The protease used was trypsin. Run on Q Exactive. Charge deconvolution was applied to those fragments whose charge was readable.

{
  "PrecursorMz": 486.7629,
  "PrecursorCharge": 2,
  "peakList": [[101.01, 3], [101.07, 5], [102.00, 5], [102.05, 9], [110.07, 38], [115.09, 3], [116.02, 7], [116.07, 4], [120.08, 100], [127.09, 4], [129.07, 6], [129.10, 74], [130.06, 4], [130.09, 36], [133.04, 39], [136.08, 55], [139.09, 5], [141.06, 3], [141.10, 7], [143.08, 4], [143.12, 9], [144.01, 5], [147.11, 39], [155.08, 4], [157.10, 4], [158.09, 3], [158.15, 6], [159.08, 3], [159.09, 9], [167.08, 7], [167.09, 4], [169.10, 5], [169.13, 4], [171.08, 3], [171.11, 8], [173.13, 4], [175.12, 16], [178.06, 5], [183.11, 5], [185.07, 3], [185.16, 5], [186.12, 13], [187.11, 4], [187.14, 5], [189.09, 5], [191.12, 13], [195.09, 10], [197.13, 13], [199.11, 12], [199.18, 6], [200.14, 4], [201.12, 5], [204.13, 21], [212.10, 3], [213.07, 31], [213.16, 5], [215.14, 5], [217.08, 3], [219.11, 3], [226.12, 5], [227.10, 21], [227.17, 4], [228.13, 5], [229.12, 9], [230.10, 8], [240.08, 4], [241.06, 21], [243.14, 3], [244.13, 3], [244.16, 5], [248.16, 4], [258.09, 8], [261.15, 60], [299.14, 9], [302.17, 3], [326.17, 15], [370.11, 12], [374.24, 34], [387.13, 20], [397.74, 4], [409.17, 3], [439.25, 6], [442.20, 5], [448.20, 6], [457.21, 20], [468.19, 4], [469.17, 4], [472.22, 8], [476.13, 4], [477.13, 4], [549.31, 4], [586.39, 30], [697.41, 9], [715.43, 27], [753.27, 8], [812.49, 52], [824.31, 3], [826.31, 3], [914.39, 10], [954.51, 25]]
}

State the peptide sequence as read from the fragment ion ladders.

Precursor m/z = 486.7629, charge = 2+, neutral mass = 971.511 Da.

In the y series, reading runs from the C-terminus and begins at water plus a proton (19.018):
y1 147.11: +128.09 = K
y2 204.13: +57.02 = G
y3 261.15: +57.02 = G
y4 374.24: +113.09 = L/I
y6 586.39: +212.15 = a gap, perhaps L/I + V
y7 715.43: +129.04 = E
y8 812.49: +97.06 = P
Last y -> MH+ (whole peptide): 160.03 = C(+57.02)

b series, read from the N-terminus, beginning at a proton (1.007):
b2 258.09: +257.08 = a gap, perhaps C(+57.02) + P, or E + Q
b3 387.13: +129.04 = E

Putting the steps together: C(+57.02)PE[gap 212.15]LGGK. This is not a full sequence. Any L could be I.

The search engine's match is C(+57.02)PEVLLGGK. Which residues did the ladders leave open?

Gap 212.15 -> VL (212.152)
The whole peptide comes to 971.511 Da, against 971.511 measured.

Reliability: almost certain, 99%
Fragment matches: y1 +K = 147.11; y2 +G = 204.13; y3 +G = 261.15; y4 +L = 374.24; y5^2 +L = 244.16; y6 +V = 586.39; y7 +E = 715.43; y8 +P = 812.49; b2 +C(+57.02)P = 258.09; b3 +E = 387.13; y1-H2O = 129.10; y1-NH3 = 130.09; y2-H2O = 186.12; y2-NH3 = 187.11; y3-H2O = 243.14; y3-NH3 = 244.13; y8-H2O^2 = 397.74; b2-H2O = 240.08; b4-H2O = 468.19; a1 = 133.04; a2 = 230.10; LGG internal = 228.13; PEV internal = 326.17; PEVL internal = 439.25; imm E = 102.05